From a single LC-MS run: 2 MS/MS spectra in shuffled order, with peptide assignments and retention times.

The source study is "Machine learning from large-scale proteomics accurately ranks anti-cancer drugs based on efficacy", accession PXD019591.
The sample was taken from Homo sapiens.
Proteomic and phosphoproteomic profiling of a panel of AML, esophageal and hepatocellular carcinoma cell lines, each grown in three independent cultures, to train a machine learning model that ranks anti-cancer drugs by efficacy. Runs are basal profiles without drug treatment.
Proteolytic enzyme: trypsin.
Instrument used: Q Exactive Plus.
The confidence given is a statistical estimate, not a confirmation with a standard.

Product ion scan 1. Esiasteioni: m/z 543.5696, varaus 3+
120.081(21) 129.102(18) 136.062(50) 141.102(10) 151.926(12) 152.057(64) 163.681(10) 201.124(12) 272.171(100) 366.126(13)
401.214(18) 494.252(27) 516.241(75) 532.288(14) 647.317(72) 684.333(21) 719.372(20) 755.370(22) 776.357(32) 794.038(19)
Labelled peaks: immonium F at 120.081, y2 at 272.171, y3 at 401.214, y4 at 516.241, b4 at 532.288, b5 at 647.317, y6-H3PO4 at 684.333, y7-H3PO4 at 755.370, b6 at 776.357
Assignment: RLFDDEAS(+79.97)VDEPR 0.99
Elution time: 43.2 minutes

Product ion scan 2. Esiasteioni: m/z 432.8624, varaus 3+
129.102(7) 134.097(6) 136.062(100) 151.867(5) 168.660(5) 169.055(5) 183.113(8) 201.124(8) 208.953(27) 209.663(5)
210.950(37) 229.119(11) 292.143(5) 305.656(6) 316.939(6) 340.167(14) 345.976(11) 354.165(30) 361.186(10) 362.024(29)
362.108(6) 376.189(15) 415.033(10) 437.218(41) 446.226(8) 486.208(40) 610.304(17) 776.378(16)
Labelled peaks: a2 at 201.124, b2 at 229.119, y5++ at 305.656, y6-H3PO4++ at 340.167, int PPS(+79.97) at 362.108, y3 at 376.189, y8-H3PO4++ at 437.218, y8++ at 486.208, y5 at 610.304, y7-H3PO4 at 776.378
Assignment: LDPPPS(+79.97)PHSNR 0.99
Elution time: 25.5 minutes